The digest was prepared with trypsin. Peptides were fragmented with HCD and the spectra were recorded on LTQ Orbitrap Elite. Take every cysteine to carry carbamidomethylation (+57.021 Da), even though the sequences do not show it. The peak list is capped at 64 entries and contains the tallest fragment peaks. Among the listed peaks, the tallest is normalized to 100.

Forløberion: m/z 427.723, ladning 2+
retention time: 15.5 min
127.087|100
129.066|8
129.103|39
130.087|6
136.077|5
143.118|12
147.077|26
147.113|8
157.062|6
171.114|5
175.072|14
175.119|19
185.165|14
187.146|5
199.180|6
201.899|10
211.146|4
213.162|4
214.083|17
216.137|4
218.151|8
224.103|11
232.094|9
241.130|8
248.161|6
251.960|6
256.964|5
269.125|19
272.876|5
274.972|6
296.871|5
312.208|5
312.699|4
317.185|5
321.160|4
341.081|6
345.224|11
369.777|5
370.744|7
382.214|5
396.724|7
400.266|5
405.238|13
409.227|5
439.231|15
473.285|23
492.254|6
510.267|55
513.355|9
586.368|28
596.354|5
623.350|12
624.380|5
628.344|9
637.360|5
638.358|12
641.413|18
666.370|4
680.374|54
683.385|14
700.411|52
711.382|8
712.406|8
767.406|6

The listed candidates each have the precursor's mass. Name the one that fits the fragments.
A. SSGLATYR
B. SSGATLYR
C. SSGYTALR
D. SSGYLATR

SSGLATYR, candidate A. Matched b and y ions by option: 8 for A, 6 for B, 6 for C and 6 for D.

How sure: secure, 99%
Peak identities: 136.077 imm Y; 147.077 a2; 157.062 b2-H2O; 175.072 b2; 175.119 y1; 214.083 b3-H2O; 232.094 b3; 321.160 y2-NH3; 439.231 y3; 492.254 y4-H2O; 510.267 y4; 623.350 y5; 680.374 y6; 767.406 y7